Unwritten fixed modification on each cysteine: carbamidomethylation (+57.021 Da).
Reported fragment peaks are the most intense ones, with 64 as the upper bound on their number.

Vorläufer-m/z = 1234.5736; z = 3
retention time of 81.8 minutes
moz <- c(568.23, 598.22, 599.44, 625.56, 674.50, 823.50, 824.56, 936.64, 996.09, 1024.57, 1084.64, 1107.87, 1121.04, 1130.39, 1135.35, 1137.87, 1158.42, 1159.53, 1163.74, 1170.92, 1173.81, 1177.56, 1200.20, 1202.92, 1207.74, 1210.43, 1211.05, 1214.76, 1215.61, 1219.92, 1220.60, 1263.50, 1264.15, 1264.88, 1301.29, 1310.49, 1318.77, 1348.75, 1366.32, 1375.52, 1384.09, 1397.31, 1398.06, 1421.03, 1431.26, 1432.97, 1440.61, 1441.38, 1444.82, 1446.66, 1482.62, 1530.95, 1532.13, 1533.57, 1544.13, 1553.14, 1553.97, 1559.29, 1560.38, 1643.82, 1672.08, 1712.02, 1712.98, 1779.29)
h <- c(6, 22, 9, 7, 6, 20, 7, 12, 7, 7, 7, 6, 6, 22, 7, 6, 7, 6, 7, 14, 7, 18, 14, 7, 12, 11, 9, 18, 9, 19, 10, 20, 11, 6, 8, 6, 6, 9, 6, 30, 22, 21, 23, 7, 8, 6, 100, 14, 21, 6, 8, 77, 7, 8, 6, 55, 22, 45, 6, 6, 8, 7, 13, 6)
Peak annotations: y5 = 598.22, y7 +PQ = 823.50, y8 +L = 936.64, y10 +SF = 1170.92, y12 +DF = 1432.97, y18++ = 996.09, y19++ +G = 1024.57, y22++ +GP(+15.99)P = 1158.42, y23++ +P(+15.99) = 1214.76, y24++ +P = 1263.50, b14 = 1177.56, b17 +PP(+15.99)G = 1444.82, b20 +P(+15.99)PG = 1712.02, b29++ = 1310.49, b30++ +F = 1384.09, b31++ +L = 1440.61, b33++ +PQ = 1553.14, b7-H2O = 568.23, b29-H2O++ = 1301.29, b31-H2O++ = 1431.26, y7 M+1 = 824.56
Candidate: TGDSGPAGPP(+15.99)GPP(+15.99)GPP(+15.99)GP(+15.99)PGPPSGGYDFSFLPQPPQEK
Assignment confidence: 0.15
Other candidates: TGDSGPAGPP(+15.99)GP(+15.99)PGPP(+15.99)GPP(+15.99)GPPSGGYDFSFLPQPPQEK - 0.15
The site of the modification is ambiguous.
Observed mass: 3700.699 Da

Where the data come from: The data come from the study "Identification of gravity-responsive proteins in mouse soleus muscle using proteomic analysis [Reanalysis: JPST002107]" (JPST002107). Sampled organism(s): Mus musculus. The sample: strain: C57BL/6J; material: soleus muscle; treatment: hindlimb unloading. Enzymatic digestion was performed using trypsin. Instrument for these spectra: LTQ Orbitrap Elite. Fragment tolerance: 0.5 m/z.